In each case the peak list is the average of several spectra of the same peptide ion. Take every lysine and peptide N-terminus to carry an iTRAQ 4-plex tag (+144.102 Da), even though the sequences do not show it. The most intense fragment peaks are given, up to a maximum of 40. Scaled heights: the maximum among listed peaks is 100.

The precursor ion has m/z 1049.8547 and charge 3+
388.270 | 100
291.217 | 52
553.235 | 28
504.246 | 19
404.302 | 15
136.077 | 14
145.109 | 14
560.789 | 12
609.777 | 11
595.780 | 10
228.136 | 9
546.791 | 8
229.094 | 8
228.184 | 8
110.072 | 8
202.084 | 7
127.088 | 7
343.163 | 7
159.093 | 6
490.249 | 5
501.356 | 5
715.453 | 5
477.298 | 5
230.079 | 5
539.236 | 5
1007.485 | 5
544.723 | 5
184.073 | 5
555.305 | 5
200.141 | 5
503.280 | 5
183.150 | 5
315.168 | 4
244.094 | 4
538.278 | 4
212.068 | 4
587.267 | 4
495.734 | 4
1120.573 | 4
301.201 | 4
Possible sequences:
1. INS[Phospho]NHSNNIVLNDLNNSMNSLNIPK (60%)
2. INSNHS[Phospho]NNIVLNDLNNSMNSLNIPK (25%)
Same sequence; the site is what is uncertain.
Marked peaks for the leading candidate:
110.072 → immonium H
145.109 → intact tag
184.073 → int SN-H2O
200.141 → int NI-CO
202.084 → int SN
228.136 → int NI
229.094 → int NN
230.079 → int ND
291.217 → y1
315.168 → int NSL
343.163 → int LND
388.270 → y2
501.356 → y3
504.246 → b8-H3PO4 2+
539.236 → b3
544.723 → b8-NH3 2+
553.235 → b8 2+
555.305 → b4-H3PO4
560.789 → b9-H3PO4 2+
609.777 → b9 2+
1007.485 → b8-H3PO4
1120.573 → b9-H3PO4

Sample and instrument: Sample species: Plasmodium falciparum. Tandem mass spectra were obtained by HCD.